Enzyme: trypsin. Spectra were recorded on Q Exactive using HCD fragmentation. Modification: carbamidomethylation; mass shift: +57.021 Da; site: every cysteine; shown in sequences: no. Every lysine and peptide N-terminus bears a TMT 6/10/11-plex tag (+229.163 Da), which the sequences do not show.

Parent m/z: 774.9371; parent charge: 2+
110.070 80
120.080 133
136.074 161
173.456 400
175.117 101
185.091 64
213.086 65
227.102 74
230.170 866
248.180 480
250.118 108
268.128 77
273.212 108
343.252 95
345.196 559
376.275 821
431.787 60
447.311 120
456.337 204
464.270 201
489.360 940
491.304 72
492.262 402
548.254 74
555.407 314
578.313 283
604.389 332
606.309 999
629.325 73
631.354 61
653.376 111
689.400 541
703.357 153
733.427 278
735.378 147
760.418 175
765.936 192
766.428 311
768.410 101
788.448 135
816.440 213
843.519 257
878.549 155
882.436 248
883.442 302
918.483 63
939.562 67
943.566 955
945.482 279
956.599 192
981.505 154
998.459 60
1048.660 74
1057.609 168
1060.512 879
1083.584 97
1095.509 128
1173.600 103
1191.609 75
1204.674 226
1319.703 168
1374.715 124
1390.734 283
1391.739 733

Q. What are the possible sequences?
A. DFNPLEDLK
Estimated confidence: secure
Other candidates: none

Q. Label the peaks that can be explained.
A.
y1 +K 376.275
y2 +L 489.360
y3 +D 604.389
y4 +E 733.427
y6 +PL 943.566
y7 +N 1057.609
y8 +F 1204.674
b1 +D 345.196
b2 +F 492.262
b3 +N 606.309
b4 +P 703.357
b5 +L 816.440
b6 +E 945.482
b7 +D 1060.512
b8 +L 1173.600
a2 464.270
a3 578.313
a5 788.448
precursor-H2O 2+ 765.936
precursor-NH3 2+ 766.428
Imm-F 120.080
intact tag 230.170

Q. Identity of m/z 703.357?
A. m/z 703.357 corresponds to b4, i.e. the first 4 residues (DFNP), charge 1+.

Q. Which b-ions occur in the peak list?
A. b1, b2, b3, b4, b5, b6, b7 and b8.